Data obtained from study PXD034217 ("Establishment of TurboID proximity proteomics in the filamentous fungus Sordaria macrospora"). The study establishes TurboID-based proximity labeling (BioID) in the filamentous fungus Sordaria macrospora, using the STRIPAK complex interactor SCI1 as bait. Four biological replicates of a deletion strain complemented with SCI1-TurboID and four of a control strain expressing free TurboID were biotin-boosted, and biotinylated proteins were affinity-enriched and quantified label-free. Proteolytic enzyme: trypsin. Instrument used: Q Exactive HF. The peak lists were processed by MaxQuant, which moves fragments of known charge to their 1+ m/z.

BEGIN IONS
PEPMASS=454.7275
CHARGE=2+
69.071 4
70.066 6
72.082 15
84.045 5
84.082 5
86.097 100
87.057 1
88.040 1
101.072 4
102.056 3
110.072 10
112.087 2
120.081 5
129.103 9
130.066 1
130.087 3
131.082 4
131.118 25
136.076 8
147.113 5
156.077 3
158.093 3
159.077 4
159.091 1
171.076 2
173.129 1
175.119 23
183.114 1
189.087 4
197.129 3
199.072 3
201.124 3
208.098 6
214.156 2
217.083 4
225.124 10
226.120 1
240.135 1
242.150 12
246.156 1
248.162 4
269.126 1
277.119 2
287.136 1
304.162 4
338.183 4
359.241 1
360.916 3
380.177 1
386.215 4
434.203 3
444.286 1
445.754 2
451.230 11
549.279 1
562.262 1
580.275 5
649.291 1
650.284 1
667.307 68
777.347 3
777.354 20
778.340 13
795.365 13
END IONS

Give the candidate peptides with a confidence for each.
IQSEFER
Match probability: 99%
Alternatives: none found

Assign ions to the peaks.
y1+ at 175.119; y2+ at 304.162; y3+ at 451.230; y4+ at 580.275; y5+ at 667.307; y6+ at 795.365; b2+ at 242.150; y1-NH3+ at 158.093; y2-NH3+ at 287.136; y3-NH3+ at 434.203; y4-H2O+ at 562.262; y5-H2O+ at 649.291; y5-NH3+ at 650.284; y6-H2O+ at 777.354; y6-NH3+ at 778.340; b2-NH3+ at 225.124; a2+ at 214.156; int(SE-CO) at 189.087; int(SE-H2O) at 199.072; int(SE) at 217.083; int(EF) at 277.119; immonium E-H2O at 84.045; immonium L/I at 86.097; immonium Q at 101.072; immonium E at 102.056; immonium R-NH3 at 112.087; immonium F at 120.081

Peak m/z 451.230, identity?
m/z 451.230 is identified as y3+, representing the last 3 residues (FER), charge 1+.

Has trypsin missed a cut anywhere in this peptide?
None were missed.

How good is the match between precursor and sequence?
By calculation the m/z is 454.7272, which means an error of +0.6 ppm.